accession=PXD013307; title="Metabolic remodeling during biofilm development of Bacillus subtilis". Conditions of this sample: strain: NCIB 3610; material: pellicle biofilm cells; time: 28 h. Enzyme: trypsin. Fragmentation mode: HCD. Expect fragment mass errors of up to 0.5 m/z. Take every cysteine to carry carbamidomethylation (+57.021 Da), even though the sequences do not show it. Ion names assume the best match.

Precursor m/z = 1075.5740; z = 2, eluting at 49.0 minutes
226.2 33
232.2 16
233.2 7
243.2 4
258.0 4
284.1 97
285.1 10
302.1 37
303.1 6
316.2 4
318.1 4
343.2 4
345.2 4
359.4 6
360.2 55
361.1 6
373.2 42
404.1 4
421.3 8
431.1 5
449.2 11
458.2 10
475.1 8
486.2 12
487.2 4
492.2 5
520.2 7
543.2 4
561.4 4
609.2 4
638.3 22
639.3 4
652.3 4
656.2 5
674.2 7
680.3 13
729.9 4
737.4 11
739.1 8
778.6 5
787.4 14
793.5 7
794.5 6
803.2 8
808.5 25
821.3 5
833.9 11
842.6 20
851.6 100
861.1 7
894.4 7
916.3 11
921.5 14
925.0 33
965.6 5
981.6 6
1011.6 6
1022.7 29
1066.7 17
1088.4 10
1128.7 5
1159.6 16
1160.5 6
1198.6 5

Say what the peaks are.
y3+ +GRK: 360.2
y4+ +D: 475.1
y5+ +Y: 638.3
y6+ +V: 737.4
y7+ +A: 808.5
y8+ +I: 921.5
y9+ +T: 1022.7
y10+ +H: 1159.6
y15++: 851.6
y16++ +F: 925.0
y17++ +I: 981.6
b3+ +STI: 302.1
b4+ +F: 449.2
b6+ +PQ: 674.2
b7+ +F: 821.3
y3-NH3+: 343.2
y4-NH3+: 458.2
y11-H2O+: 1198.6
y15-H2O++: 842.6
b3-H2O+: 284.1
b4-H2O+: 431.1
b6-H2O+: 656.2
a4+: 421.3
a7+: 793.5
parent-H2O++: 1066.7
y3+ M+1: 361.1
y5+ M+1: 639.3
y10+ M+1: 1160.5

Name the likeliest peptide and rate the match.
STIFPQFIGHTIAVYDGRK
Confidence in the match: high

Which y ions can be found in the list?
y3, y4, y5, y6, y7, y8, y9, y10, y15, y16 and y17.

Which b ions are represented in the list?
b3, b4, b6 and b7.

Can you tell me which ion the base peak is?
The peak at m/z 851.6 comes from y15++, that is, the last 15 residues (PQFIGHTIAVYDGRK), charge 2+.

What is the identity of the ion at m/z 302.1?
m/z 302.1 represents b3+, namely the first 3 residues (STI), charge 1+.